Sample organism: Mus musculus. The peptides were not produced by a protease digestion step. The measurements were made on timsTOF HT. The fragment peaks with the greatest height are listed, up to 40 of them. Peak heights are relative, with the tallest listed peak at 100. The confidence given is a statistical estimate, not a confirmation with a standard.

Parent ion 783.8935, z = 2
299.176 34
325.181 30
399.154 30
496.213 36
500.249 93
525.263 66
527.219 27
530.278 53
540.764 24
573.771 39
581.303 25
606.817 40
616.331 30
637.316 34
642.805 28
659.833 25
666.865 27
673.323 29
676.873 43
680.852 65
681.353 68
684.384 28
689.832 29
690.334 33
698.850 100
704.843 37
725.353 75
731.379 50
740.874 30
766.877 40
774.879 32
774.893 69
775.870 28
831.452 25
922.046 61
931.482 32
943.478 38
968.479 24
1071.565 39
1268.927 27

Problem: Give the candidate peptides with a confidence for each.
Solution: AVQNSVDKTKSAMTS 99%

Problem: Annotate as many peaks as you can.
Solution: 496.21 y5, 725.35 y7 +TK, 968.48 y9 +DK, 698.85 y13^2, 299.18 b3 +AVQ, 500.25 b5 +NS, 943.48 b9, 1071.57 b10 +K, 680.85 b13^2 +SAM, 731.38 b14^2 +T, 525.26 y10-H2O^2, 689.83 y13-H2O^2, 690.33 y13-NH3^2, 581.30 b6-H2O, 606.82 b12-NH3^2, 774.89 precursor-H2O^2, 681.35 b13^2 M+1

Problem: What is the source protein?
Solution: Perilipin-3 (Plin3, Q9DBG5), residues 161 to 175.

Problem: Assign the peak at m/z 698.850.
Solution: m/z 698.850 = y13^2; the last 13 residues (QNSVDKTKSAMTS), charge 2+.

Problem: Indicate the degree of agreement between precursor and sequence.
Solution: Computed m/z 783.8932, giving +0.3 ppm error.